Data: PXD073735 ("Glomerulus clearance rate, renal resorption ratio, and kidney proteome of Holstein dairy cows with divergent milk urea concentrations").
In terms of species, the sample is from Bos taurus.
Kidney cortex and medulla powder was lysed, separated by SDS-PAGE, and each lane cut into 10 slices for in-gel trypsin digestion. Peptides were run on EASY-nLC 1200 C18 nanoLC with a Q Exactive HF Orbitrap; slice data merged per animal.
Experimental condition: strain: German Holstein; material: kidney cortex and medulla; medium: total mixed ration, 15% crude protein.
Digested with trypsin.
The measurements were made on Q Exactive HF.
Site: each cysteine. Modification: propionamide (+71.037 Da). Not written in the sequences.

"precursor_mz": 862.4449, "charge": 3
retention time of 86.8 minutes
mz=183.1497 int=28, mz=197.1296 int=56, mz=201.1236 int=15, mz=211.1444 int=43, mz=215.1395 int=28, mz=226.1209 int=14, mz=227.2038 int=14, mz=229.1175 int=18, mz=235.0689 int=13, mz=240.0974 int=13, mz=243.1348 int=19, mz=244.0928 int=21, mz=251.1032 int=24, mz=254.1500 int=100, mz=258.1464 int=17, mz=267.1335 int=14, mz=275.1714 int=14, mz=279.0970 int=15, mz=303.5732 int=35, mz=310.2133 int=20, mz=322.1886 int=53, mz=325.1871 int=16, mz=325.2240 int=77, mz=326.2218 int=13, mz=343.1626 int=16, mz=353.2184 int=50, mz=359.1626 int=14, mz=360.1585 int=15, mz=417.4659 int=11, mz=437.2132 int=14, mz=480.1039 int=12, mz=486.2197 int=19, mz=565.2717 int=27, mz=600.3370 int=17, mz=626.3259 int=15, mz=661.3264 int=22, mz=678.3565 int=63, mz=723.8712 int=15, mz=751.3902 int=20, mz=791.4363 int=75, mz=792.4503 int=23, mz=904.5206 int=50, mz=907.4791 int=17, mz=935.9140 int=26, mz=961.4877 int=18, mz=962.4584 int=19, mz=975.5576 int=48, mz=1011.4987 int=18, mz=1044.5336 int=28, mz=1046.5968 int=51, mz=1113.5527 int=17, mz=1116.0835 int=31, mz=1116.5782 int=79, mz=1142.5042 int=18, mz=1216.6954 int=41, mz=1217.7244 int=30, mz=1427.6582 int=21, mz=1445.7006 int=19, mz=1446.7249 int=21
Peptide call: ELENPEETAEQVGLAALIIQDFR
Assignment confidence: secure, 99%
Other possibilities: none close
Modified residues: none
Share of listed intensity explained: 32%
Protein's organism: Bos taurus
Order not fixed by the main ion series: E1-L2, E3-N4, P5-V12, G13-L14, F22-R23
Explained peaks: 791.4363 -> y6; 678.3565 -> y5; 322.1886 -> y2; 1046.5968 -> y9; 904.5206 -> y7; 975.5576 -> y8; 1216.6954 -> y11; 215.1395 -> a2; 565.2717 -> y4; 661.3264 -> y5-NH3; 243.1348 -> b2; 486.2197 -> b4; 600.3370 -> y11-NH3^2+; 437.2132 -> y3